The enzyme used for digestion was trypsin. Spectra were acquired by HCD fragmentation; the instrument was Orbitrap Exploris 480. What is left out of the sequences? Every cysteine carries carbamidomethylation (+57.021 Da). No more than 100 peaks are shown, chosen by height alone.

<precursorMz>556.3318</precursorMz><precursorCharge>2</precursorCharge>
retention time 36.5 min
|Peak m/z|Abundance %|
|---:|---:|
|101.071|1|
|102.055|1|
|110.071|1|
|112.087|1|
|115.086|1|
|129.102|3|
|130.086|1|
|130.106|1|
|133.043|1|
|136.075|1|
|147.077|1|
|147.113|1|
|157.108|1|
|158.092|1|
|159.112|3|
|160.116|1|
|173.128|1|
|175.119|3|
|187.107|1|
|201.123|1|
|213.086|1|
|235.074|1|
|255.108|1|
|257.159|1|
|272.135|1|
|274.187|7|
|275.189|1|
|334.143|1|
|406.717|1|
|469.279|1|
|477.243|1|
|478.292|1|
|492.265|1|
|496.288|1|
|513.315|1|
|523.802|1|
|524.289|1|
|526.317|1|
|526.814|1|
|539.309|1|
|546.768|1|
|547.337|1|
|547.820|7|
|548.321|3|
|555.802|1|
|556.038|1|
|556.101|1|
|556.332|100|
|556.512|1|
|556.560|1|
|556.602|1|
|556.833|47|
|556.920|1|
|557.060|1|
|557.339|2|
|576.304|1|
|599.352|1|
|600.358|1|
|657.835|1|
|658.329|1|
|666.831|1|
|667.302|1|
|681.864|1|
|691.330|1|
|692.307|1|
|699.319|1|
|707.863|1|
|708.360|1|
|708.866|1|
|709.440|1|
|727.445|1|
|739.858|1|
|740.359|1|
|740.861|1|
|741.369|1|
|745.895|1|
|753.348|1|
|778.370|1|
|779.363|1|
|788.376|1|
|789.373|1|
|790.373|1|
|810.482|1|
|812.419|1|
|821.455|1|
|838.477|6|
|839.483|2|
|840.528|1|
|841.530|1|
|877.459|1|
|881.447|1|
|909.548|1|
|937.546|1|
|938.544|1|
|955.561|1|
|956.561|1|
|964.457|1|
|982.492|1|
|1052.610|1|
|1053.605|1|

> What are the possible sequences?
1) RDLKPVEVR, very high

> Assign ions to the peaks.
556.332  prec^2
274.187  y2
547.820  prec-NH3^2
838.477  b7
175.119  y1
548.321  prec-NH3^2 isotope
839.483  b7 isotope
840.528  y7
955.561  y8
937.546  b8
272.135  b2
599.352  y5
157.108  y1-H2O
821.455  b7-NH3
909.548  a8
938.544  b8 isotope
275.189  y2 isotope
841.530  y7 isotope
810.482  a7
513.315  b4
956.561  y8 isotope
727.445  y6
112.087  immonium R-NH3
102.055  immonium E
469.279  b8^2
158.092  y1-NH3
709.440  b6
600.358  y5 isotope
496.288  b4-NH3
255.108  b2-NH3
257.159  b4^2

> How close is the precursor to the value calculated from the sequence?
The error is -1.7 ppm, given a calculated m/z of 556.3327.